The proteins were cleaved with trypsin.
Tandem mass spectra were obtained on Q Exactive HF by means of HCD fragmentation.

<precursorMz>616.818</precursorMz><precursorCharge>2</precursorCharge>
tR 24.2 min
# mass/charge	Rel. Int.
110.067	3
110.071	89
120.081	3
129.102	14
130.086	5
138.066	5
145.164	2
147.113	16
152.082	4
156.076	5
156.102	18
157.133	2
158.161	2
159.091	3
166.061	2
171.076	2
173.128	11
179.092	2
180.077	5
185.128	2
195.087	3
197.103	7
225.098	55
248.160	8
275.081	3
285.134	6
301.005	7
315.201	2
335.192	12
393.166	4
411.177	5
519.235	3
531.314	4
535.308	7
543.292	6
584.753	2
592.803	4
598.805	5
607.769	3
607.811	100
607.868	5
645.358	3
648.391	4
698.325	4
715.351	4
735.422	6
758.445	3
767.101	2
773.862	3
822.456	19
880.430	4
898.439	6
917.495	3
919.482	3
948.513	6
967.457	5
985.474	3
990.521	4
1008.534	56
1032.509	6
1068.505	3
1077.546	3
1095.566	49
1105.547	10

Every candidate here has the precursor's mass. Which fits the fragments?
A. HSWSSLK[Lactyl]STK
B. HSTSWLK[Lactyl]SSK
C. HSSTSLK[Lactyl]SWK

A = HSWSSLK[Lactyl]STK. Totals of matched b and y ions: 14 for A, 4 for B and 4 for C.

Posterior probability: 90%
Peak identities: precursor-H2O^2 at 607.81; immonium H at 110.07; y8 at 1008.53; b2 at 225.10; y9 at 1095.57; y7 at 822.46; y1 at 147.11; y1-H2O at 129.10; y3 at 335.19; y2 at 248.16; a2 at 197.10; y4 at 535.31; y6 at 735.42; b7 at 898.44; b3 at 411.18; y1-NH3 at 130.09; b8-H2O at 967.46; b7-H2O at 880.43; y5 at 648.39; y8-H2O at 990.52; b3-H2O at 393.17; b6 at 698.33; b9-H2O at 1068.51; b8 at 985.47; immonium W at 159.09